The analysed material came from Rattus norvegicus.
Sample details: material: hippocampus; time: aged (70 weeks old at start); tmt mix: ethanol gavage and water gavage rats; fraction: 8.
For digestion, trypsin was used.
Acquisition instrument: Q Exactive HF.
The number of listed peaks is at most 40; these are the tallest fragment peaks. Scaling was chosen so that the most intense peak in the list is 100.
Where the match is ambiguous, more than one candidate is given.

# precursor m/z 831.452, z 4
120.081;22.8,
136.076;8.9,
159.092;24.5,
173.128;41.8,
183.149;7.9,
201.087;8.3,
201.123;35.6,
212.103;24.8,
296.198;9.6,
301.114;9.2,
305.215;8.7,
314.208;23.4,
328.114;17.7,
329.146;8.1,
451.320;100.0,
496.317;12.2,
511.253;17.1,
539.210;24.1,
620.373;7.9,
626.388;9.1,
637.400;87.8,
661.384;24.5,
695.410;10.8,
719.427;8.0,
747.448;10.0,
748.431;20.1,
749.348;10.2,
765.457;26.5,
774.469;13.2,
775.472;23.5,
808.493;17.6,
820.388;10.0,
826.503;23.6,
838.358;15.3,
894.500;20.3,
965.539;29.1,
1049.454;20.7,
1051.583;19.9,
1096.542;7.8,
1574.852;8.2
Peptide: TVLLSIQALLSAPNPDDPLANDVAEQWK[+304.2071], good
Mods: a TMTpro tag on K28 | Elemental formula: C143[13C]7H241N35[15N]2O47 | Intensity explained: 74% | Cleavages seen: 9 of 27 | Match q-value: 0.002 | Observed mass: 3321.779 Da
Interpreted peaks: 451.32 (y1), 637.40 (y2), 765.46 (y3), 894.50 (y4), 965.54 (y5), 1574.85 (y11), 201.12 (b2), 314.21 (b3), 826.50 (b8), 620.37 (y2-NH3), 747.45 (y3-H2O), 748.43 (y3-NH3), 296.20 (b3-H2O), 496.32 (b5-H2O), 808.49 (b8-H2O), 173.13 (a2), 201.09 (int(AE)), 212.10 (int(PN)), 301.11 (int(AND)), 328.11 (int(PDD)), 329.15 (int(NDV)), 511.25 (int(PLAND)), 539.21 (int(PNPDD)), 159.09 (imm. W), 305.22 (cleaved tag)